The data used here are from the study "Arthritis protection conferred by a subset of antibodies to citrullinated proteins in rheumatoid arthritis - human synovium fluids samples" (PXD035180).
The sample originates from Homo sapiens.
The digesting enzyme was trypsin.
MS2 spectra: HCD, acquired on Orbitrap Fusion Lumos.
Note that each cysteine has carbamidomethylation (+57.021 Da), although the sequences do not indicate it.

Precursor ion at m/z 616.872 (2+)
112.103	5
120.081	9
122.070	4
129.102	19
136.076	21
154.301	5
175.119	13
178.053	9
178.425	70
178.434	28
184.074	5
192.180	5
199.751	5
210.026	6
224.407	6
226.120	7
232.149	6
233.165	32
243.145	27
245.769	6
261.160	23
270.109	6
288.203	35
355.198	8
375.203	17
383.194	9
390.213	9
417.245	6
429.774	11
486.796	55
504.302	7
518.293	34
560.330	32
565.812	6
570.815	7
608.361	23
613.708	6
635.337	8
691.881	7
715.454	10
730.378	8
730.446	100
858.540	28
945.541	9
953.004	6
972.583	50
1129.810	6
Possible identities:
1. LFNKLVTELR [0.99]
Mods: none; Molecular formula: C57H97N15O15; Calculated mass: 1231.7289 Da; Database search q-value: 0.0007; Source protein: Apolipoprotein B-100 (APOB, P04114); Position in protein: 347-356; Species: Homo sapiens; Precursor neutral mass: 1231.729 Da; Cleavage: one end was not made by the enzyme
Explained peaks:
730.446  y6
486.796  y8++
972.583  y8
288.203  y2
518.293  y4
560.330  y9++
233.165  a2
858.540  y7
243.145  int(NK)
608.361  p-NH3++
261.160  b2
375.203  b3
175.119  y1
429.774  y7++
715.454  b6
945.541  b8
390.213  int(FNK)
120.081  immonium F
417.245  y3